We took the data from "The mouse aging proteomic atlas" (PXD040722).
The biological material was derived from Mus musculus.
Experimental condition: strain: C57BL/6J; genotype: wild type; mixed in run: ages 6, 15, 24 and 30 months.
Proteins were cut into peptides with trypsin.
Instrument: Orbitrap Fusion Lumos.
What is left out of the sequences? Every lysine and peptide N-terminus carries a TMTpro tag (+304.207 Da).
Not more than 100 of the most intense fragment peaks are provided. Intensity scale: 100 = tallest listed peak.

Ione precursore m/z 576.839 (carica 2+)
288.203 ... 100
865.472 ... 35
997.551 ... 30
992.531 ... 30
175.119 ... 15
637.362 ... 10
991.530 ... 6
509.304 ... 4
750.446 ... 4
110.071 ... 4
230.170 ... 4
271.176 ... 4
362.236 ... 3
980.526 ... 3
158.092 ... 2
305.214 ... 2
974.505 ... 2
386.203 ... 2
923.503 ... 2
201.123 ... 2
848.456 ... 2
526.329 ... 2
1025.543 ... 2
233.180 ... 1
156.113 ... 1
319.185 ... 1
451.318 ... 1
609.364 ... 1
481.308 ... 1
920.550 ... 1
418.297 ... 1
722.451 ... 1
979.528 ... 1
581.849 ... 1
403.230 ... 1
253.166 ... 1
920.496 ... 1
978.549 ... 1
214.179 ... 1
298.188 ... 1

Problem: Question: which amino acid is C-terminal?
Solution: R, arginine.

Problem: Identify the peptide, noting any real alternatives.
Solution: GFQLDIR, probability 0.98

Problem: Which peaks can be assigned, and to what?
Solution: 175.119 = y1 | 288.203 = y2 | 403.230 = y3 | 362.236 = b1 | 509.304 = b2 | 637.362 = b3 | 750.446 = b4 | 865.472 = b5 | 978.549 = b6 | 158.092 = y1-NH3 | 271.176 = y2-NH3 | 386.203 = y3-NH3 | 481.308 = a2 | 609.364 = a3 | 722.451 = a4 | 305.214 = tag ion

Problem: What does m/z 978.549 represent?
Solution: You are looking at b6 at m/z 978.549, which corresponds to the first 6 residues (GFQLDI), charge 1+.